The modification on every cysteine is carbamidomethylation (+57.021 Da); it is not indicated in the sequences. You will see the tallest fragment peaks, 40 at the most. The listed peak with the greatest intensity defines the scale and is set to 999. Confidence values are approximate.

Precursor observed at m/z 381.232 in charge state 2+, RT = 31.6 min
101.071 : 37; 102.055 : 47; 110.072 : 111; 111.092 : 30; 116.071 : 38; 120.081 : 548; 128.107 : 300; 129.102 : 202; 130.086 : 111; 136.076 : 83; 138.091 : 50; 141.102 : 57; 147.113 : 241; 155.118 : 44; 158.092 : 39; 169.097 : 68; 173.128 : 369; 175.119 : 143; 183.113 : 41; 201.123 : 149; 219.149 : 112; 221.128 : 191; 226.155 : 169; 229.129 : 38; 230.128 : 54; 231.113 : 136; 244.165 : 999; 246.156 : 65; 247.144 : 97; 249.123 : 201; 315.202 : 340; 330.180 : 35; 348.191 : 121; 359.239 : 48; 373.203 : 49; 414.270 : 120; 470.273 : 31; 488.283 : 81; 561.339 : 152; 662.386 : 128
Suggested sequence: VTFVAPK
Match confidence: secure
Modifications: none
Formula: C37H60N8O9
Calculated mass: 760.4483 Da
Bond coverage: 6 of 6
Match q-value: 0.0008
Order not shown by the fragments: none
Ions assigned: 147.113 y1; 244.165 y2; 315.202 y3; 414.270 y4; 561.339 y5; 662.386 y6; 201.123 b2; 348.191 b3; 129.102 y1-H2O; 130.086 y1-NH3; 226.155 y2-H2O; 183.113 b2-H2O; 330.180 b3-H2O; 173.128 a2; 141.102 AP-CO internal; 169.097 AP internal; 219.149 FV-CO internal; 221.128 TF-CO internal; 231.113 TF-H2O internal; 247.144 FV internal; 249.123 TF internal; 120.081 imm F

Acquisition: The sample was obtained from Synechococcus elongatus PCC 7942 = FACHB-805. The sample was digested using trypsin. Recorded on Q Exactive.